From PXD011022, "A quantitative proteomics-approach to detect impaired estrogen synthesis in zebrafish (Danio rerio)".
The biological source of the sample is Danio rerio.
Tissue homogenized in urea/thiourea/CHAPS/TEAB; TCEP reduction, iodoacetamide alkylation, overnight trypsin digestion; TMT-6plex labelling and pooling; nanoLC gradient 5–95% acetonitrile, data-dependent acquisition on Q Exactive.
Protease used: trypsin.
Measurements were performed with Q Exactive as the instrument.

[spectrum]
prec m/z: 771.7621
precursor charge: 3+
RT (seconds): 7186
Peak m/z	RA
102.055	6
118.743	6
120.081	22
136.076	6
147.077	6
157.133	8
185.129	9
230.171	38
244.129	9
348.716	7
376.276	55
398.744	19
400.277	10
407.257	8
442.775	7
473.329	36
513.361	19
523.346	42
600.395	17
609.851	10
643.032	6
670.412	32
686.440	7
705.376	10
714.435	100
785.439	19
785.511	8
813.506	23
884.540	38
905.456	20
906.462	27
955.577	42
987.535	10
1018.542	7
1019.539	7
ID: [TMT6plex]-GILSNVAAIEETTDFFK[TMT6plex] [very strong, 99%]
PTMs: a TMT 6/10/11-plex tag on the N-terminus and a TMT 6/10/11-plex tag on K17
Calculated mass: 2312.2670 Da
Explained intensity: 73%
Cleavages seen: 12 of 16
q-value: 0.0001
Protein match: 10-formyltetrahydrofolate dehydrogenase (aldh1l2, A0A8M1RK21)
Residues: 354-370
Order taken from the database: G1-I2, I9-E11
Ion assignments:
* 102.055 = immonium E
* 120.081 = immonium F
* 157.133 = int AI-CO
* 185.129 = int AI
* 230.171 = intact tag
* 376.276 = y1
* 400.277 = b2
* 513.361 = b3
* 523.346 = y2
* 600.395 = b4
* 670.412 = y3
* 686.440 = a5
* 714.435 = b5
* 785.439 = y4
* 785.511 = a6
* 813.506 = b6
* 884.540 = b7
* 955.577 = b8
* 987.535 = y6